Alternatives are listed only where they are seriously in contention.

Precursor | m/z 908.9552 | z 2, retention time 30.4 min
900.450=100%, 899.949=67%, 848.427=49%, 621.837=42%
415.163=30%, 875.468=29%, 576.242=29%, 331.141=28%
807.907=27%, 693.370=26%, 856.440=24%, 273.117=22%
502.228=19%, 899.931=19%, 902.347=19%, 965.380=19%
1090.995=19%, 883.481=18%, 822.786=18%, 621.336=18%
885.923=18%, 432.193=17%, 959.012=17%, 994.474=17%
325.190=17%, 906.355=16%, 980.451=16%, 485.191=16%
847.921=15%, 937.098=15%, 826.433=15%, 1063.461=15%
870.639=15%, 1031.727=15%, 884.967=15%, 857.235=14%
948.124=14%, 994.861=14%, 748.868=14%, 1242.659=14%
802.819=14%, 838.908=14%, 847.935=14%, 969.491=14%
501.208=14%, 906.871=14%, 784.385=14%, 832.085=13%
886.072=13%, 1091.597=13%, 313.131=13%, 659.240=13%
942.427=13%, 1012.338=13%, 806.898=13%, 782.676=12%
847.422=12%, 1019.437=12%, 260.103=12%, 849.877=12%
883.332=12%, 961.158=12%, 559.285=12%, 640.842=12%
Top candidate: QMATSGPPTAGGLRWTVS, probability 90%
Elemental formula: C78H125N23O25S
Precursor error: +1.1 ppm
Explained intensity: 38%
Cleavages seen: 7 of 17
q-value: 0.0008
Protein match: Small VCP/p97-interacting protein (Svip, Q3UZP4)
Residues the ladder does not order: Q1-M2, S5-G6, P7-A10, G11-T16
Annotation:
900.450=100% "precursor-NH3(2+)", 899.949=67% "precursor-H2O(2+)", 848.427=49% "n/a", 621.837=42% "n/a"
415.163=30% "b4-NH3", 875.468=29% "y8", 576.242=29% "b6", 331.141=28% "b3"
807.907=27% "n/a", 693.370=26% "y14(2+)", 856.440=24% "b17(2+)", 273.117=22% "n/a"
502.228=19% "n/a", 899.931=19% "n/a", 902.347=19% "n/a", 965.380=19% "n/a"
1090.995=19% "n/a", 883.481=18% "n/a", 822.786=18% "n/a", 621.336=18% "y12(2+)"
885.923=18% "n/a", 432.193=17% "b4", 959.012=17% "n/a", 994.474=17% "n/a"
325.190=17% "n/a", 906.355=16% "n/a", 980.451=16% "n/a", 485.191=16% "n/a"
847.921=15% "b17-NH3(2+)", 937.098=15% "n/a", 826.433=15% "n/a", 1063.461=15% "n/a"
870.639=15% "n/a", 1031.727=15% "n/a", 884.967=15% "n/a", 857.235=14% "n/a"
948.124=14% "n/a", 994.861=14% "n/a", 748.868=14% "n/a", 1242.659=14% "n/a"
802.819=14% "n/a", 838.908=14% "n/a", 847.935=14% "n/a", 969.491=14% "n/a"
501.208=14% "b5-H2O", 906.871=14% "n/a", 784.385=14% "n/a", 832.085=13% "n/a"
886.072=13% "n/a", 1091.597=13% "n/a", 313.131=13% "b3-H2O", 659.240=13% "n/a"
942.427=13% "b10", 1012.338=13% "n/a", 806.898=13% "b16(2+)", 782.676=12% "n/a"
847.422=12% "b17-H2O(2+)", 1019.437=12% "n/a", 260.103=12% "b2", 849.877=12% "n/a"
883.332=12% "n/a", 961.158=12% "n/a", 559.285=12% "n/a", 640.842=12% "y13-H2O(2+)"

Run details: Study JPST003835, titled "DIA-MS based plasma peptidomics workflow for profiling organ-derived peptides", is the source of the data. This sample is of Mus musculus origin. Experimental condition: material: kidney; extract: endogenous peptide extract. No protease step here; the peptides were measured undigested. Acquisition instrument: timsTOF HT.